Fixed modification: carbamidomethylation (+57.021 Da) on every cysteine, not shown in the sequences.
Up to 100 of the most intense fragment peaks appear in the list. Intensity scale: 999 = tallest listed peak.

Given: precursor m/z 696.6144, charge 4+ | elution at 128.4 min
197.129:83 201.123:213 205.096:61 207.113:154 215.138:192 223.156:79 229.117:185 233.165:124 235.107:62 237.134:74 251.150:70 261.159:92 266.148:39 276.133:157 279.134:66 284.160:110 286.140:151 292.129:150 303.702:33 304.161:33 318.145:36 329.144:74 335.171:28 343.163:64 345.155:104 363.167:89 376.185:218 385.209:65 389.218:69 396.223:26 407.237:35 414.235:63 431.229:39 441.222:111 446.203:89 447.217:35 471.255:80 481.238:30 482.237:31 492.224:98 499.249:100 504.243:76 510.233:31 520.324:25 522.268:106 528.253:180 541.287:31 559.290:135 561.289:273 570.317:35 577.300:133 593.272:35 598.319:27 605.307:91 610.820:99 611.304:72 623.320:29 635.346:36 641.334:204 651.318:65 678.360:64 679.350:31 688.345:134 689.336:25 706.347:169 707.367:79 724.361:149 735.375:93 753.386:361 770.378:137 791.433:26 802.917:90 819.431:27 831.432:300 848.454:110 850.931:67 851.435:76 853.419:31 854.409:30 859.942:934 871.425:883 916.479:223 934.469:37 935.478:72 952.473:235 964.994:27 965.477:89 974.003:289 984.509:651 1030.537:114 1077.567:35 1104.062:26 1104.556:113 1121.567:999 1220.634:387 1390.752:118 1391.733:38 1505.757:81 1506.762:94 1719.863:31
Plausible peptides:
1) LTSFGAFIDLGGVDGLVHITELSHER 0.99
PTMs: none
Formula: C125H195N33O39
Calculated mass: 2782.4290 Da
Explained intensity: 83%
Cleavages seen: 19 of 25
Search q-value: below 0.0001
Source protein: 30S ribosomal protein S1 (rpsA, A0AAX1K3H4)
Residues: 204-229
Residues the ladder does not order: L1-T2, S3-A6, G15-L16, E25-R26
Peak identities:
| m/z | ion |
|---|---|
| 197.129 | b2-H2O |
| 201.123 | internal LS |
| 205.096 | internal FG |
| 207.113 | internal SF-CO |
| 215.138 | b2 |
| 223.156 | internal HI-CO |
| 229.117 | internal ID |
| 233.165 | internal FI-CO |
| 235.107 | internal SF |
| 237.134 | internal VH |
| 251.150 | internal HI |
| 261.159 | internal FI |
| 276.133 | internal FGA |
| 284.160 | b3-H2O |
| 286.140 | internal DLG |
| 292.129 | internal SFG |
| 304.161 | y2 |
| 329.144 | internal GGVD |
| 343.163 | internal DLGG |
| 363.167 | internal SFGA |
| 376.185 | internal FID |
| 385.209 | internal VDGL |
| 389.218 | internal GAFI |
| 407.237 | internal GLVH |
| 431.229 | b4-H2O |
| 441.222 | y3 |
| 481.238 | internal HITE |
| 528.253 | y4 |
| 559.290 | b6-H2O |
| 561.289 | y9^2 |
| 577.300 | b6 |
| 610.820 | y10^2 |
| 623.320 | y5-H2O |
| 641.334 | y5 |
| 706.347 | b7-H2O |
| 724.361 | b7 |
| 753.386 | y13^2 |
| 770.378 | y6 |
| 802.917 | y14^2 |
| 819.431 | b8-H2O |
| 831.432 | y15^2 |
| 850.931 | y16-H2O^2 |
| 851.435 | y16-NH3^2 |
| 853.419 | y7-H2O |
| 854.409 | y7-NH3 |
| 859.942 | y16^2 |
| 871.425 | y7 |
| 916.479 | y17^2 |
| 934.469 | b9-H2O |
| 952.473 | b9 |
| 964.994 | y18-H2O^2 |
| 965.477 | y18-NH3^2 |
| 974.003 | y18^2 |
| 984.509 | y8 |
| 1030.537 | y19^2 |
| 1104.062 | y20^2 |
| 1104.556 | b11-H2O |
| 1121.567 | y9 |
| 1220.634 | y10 |
| 1390.752 | y12 |
| 1505.757 | y13 |
| 1506.762 | y13 M+1 |

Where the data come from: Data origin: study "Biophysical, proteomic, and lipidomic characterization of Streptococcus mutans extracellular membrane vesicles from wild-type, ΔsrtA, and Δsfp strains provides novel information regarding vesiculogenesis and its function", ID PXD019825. The origin of the sample is Streptococcus mutans serotype C. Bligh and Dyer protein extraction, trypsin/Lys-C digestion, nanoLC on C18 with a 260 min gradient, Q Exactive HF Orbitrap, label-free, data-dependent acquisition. The proteins were cleaved with trypsin. The mass spectrometer used for acquisition was Q Exactive HF.